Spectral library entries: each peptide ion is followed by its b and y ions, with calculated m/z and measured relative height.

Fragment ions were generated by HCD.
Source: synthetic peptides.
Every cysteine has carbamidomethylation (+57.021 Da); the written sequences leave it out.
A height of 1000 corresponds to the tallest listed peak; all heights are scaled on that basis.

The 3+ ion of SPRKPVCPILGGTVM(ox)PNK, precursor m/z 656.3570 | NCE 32
- 147.113 (290) [y1]
- 185.092 (105) [b2]
- 261.156 (79) [y2]
- 333.208 (53) [b6 2+]
- 358.208 (710) [y3]
- 413.224 (474) [b7 2+]
- 461.750 (500) [b8 2+]
- 466.747 (26) [y9 2+]
- 469.288 (79) [b4]
- 505.244 (184) [y4]
- 518.292 (921) [b9 2+]
- 571.816 (132) [y11 2+]
- 574.834 (447) [b10 2+]
- 604.312 (79) [y5]
- 651.831 (53) [y12 2+]
- 665.409 (316) [b6]
- 682.379 (105) [b13 2+]
- 705.360 (53) [y6]
- 731.914 (79) [b14 2+]
- 762.381 (184) [y7]
- 805.431 (105) [b15 2+]
- 819.403 (1000) [y8]
- 825.440 (184) [b7]
- 932.487 (816) [y9]
- 1035.577 (79) [b9]
- 1045.571 (105) [y10]
- 1142.624 (184) [y11]

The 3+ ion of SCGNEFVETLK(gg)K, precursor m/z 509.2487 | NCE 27
- 147.113 (90) [y1]
- 248.070 (150) [b2]
- 302.195 (50) [y4 2+]
- 305.091 (10) [b3]
- 366.716 (20) [y5 2+]
- 389.251 (290) [y2]
- 416.250 (60) [y6 2+]
- 419.134 (70) [b4]
- 489.785 (20) [y7 2+]
- 502.335 (280) [y3]
- 548.177 (650) [b5]
- 554.306 (20) [y8 2+]
- 603.382 (650) [y4]
- 611.327 (40) [y9 2+]
- 639.838 (80) [y10 2+]
- 695.245 (480) [b6]
- 719.853 (10) [y11 2+]
- 732.425 (1000) [y5]
- 794.314 (90) [b7]
- 831.493 (290) [y6]
- 923.356 (30) [b8]
- 978.562 (40) [y7]
- 1107.604 (10) [y8]

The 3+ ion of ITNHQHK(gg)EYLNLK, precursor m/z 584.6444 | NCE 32
- 147.113 (450) [y1]
- 215.139 (220) [b2]
- 260.197 (180) [y2]
- 366.183 (50) [b6 2+]
- 374.240 (220) [y3]
- 466.241 (80) [b4]
- 487.252 (80) [b7 2+]
- 487.324 (130) [y4]
- 511.287 (100) [y7 2+]
- 551.773 (80) [b8 2+]
- 579.817 (70) [y8 2+]
- 594.299 (110) [b5]
- 633.305 (230) [b9 2+]
- 643.846 (70) [y9 2+]
- 650.387 (250) [y5]
- 689.847 (210) [b10 2+]
- 712.376 (470) [y10 2+]
- 731.358 (140) [b6]
- 746.868 (260) [b11 2+]
- 769.397 (450) [y11 2+]
- 779.430 (270) [y6]
- 803.410 (120) [b12 2+]
- 819.921 (1000) [y12 2+]
- 1021.568 (150) [y7]
- 1158.627 (200) [y8]
- 1265.602 (50) [b9]
- 1286.685 (80) [y9]

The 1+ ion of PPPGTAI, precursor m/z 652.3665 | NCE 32
- 195.113 (80) [b2]
- 349.187 (20) [b4]
- 450.235 (30) [b5]
- 458.261 (220) [y5]
- 521.272 (40) [b6]
- 555.314 (1000) [y6]

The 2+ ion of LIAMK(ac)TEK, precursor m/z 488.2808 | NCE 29
- 147.113 (10) [y1]
- 227.175 (170) [b2]
- 276.155 (10) [y2]
- 298.213 (30) [b3]
- 375.197 (20) [y6 2+]
- 377.203 (60) [y3]
- 431.739 (10) [y7 2+]
- 547.309 (70) [y4]
- 678.349 (110) [y5]
- 749.386 (1000) [y6]
- 862.470 (110) [y7]

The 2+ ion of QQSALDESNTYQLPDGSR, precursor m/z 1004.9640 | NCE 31
- 175.119 (80) [y1]
- 257.124 (160) [b2]
- 262.151 (20) [y2]
- 319.172 (630) [y3]
- 344.156 (60) [b3]
- 415.194 (50) [b4]
- 434.199 (50) [y4]
- 528.278 (20) [b5]
- 531.252 (1000) [y5]
- 644.336 (340) [y6]
- 772.395 (170) [y7]
- 859.379 (30) [b8]
- 935.458 (150) [y8]
- 1036.506 (100) [y9]
- 1074.470 (20) [b10]
- 1150.549 (110) [y10]
- 1237.581 (240) [y11]
- 1366.623 (190) [y12]
- 1481.650 (260) [y13]
- 1594.734 (130) [y14]
- 1665.771 (70) [y15]
- 1752.803 (130) [y16]